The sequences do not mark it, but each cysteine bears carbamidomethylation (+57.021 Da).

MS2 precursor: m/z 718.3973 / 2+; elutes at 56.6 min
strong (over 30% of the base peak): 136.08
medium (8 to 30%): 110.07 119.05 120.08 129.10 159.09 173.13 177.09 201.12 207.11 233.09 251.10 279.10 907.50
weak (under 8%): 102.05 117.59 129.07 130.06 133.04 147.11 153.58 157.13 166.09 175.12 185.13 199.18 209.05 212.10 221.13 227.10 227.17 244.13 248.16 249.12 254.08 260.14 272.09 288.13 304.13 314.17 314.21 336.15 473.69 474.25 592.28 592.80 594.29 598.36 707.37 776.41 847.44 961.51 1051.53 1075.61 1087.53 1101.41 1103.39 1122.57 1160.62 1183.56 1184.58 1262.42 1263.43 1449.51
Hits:
- SILAGRPPDPVGVSA, 90%
Mods: none
Calculated mass: 1434.7831 Da
Precursor mass error: -2.1 ppm
Taxon: Nitrospira moscoviensis
Observed mass: 1434.780 Da
Marked peaks:
mz,ion
173.13,a2
177.09,y2
201.12,b2
314.21,b3
598.36,b6
907.50,b9
1122.57,y12

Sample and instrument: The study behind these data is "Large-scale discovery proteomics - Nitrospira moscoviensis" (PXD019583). The biological material was derived from Nitrospira moscoviensis. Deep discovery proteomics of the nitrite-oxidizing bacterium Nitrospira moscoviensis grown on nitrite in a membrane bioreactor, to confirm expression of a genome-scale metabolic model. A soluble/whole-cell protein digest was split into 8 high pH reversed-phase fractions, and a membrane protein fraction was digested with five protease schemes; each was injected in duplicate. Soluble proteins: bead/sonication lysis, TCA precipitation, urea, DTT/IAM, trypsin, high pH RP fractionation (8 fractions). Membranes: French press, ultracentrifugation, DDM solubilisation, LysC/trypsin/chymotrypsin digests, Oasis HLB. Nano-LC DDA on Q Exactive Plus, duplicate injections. Recorded for this sample: run type: fraction series; strain: M-1; genome: NZ_CP011801.1; material: cells; medium: NOB mineral salts medium with nitrite; setting: membrane bioreactor, steady state; extract: soluble protein fraction, high pH reversed-phase fractionated; fraction: high pH fraction 5. Enzyme used for proteolysis: trypsin.